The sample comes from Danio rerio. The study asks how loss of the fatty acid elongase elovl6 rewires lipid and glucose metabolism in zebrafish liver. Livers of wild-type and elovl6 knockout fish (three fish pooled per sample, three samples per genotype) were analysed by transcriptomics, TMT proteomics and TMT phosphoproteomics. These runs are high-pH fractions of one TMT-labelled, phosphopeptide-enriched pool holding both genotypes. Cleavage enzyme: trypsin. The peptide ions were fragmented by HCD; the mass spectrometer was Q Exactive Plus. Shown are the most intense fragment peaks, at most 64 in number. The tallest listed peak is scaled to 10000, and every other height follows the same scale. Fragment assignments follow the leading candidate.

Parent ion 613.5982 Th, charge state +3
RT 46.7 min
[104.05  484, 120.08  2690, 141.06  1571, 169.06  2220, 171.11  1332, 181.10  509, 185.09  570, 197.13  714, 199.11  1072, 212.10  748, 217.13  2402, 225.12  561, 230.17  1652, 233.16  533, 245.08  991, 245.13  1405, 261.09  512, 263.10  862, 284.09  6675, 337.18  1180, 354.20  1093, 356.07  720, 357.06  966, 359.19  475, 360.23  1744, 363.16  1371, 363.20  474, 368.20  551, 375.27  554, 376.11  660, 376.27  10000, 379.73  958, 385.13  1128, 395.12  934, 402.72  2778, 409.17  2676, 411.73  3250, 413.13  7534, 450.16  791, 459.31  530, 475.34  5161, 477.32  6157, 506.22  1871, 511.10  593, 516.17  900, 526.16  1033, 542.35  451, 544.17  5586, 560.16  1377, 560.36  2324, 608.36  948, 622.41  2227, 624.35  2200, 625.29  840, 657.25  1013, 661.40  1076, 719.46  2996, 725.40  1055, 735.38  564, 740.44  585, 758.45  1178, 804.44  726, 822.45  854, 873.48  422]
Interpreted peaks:
* 104.05 = immonium M
* 120.08 = immonium F
* 169.06 = b2-H3PO4
* 171.11 = internal-PT-CO
* 181.10 = internal-PT-H2O
* 199.11 = internal-PT
* 230.17 = intact tag
* 245.08 = internal-DE
* 245.13 = internal-MI
* 261.09 = internal-EM
* 263.10 = internal-FD
* 284.09 = b3-H3PO4
* 354.20 = y4-H2O²⁺
* 363.20 = y4²⁺
* 376.11 = internal-DEM
* 376.27 = y1
* 379.73 = y5-CH4SO²⁺
* 402.72 = y5-H2O²⁺
* 411.73 = y5²⁺
* 413.13 = b4-H3PO4
* 459.31 = y2-H2O
* 477.32 = y2
* 511.10 = b4
* 544.17 = b5-H3PO4
* 560.36 = y3-CH4SO
* 624.35 = y3
* 657.25 = b6-H3PO4
* 661.40 = y4-CH4SO
* 725.40 = y4
* 758.45 = y5-CH4SO
* 804.44 = y5-H2O
* 822.45 = y5
* 873.48 = y6-CH4SO
ID: [Acetyl]-S[Phospho]GDEMIFDPTM[Oxidation]TK[TMT6plex]
Confidence: confident
Mods: acetylation on the N-terminus, phosphorylation on S1, oxidation on M11 and a TMT 6/10/11-plex tag on K13
Precursor mass error: +0.5 ppm
Matched intensity: 64%
Cleavages seen: 6 of 12
Protein match: Eukaryotic translation initiation factor 2 subunit 2 (eif2s2, Q6NY78)
Organism: Danio rerio
Order not shown by the fragments: S1-E4, M5-D8